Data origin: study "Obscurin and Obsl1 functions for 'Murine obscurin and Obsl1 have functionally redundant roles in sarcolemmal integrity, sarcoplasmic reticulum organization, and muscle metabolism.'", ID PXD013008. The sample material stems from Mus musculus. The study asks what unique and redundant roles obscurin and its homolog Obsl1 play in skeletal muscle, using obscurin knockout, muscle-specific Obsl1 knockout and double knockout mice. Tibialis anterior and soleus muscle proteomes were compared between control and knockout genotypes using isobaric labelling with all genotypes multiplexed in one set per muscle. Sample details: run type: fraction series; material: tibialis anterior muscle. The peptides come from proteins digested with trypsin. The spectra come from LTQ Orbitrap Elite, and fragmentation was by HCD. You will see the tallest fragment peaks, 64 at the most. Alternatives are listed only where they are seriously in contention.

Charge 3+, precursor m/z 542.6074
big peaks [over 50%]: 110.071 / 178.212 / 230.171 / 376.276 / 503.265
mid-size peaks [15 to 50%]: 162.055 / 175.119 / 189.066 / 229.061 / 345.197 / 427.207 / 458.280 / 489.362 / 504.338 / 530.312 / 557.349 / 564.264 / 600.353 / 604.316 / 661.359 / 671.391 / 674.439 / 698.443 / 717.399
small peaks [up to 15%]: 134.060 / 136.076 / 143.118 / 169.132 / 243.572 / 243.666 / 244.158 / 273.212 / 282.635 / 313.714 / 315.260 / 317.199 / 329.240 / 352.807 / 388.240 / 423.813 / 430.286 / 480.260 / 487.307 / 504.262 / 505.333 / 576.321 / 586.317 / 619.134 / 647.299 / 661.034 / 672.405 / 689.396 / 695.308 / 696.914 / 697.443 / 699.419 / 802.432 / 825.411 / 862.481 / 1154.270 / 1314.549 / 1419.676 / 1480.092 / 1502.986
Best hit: (+229.16)-DIVNM(+15.99)LMHHDR
Match probability: 50%
Close rivals: (+229.16)-DIVNMLM(+15.99)HHDR (prob. 50%)
The doubt is over which residue is modified.
Observed mass: 1624.800 Da
Labelled peaks for the leading candidate: 175.119 is y1 | 427.207 is y3 | 564.264 is y4 | 282.635 is y4++ | 695.308 is y5 | 345.197 is b1 | 458.280 is b2 | 557.349 is b3 | 671.391 is b4 | 317.199 is a1 | 430.286 is a2 | 110.071 is immonium H | 230.171 is whole tag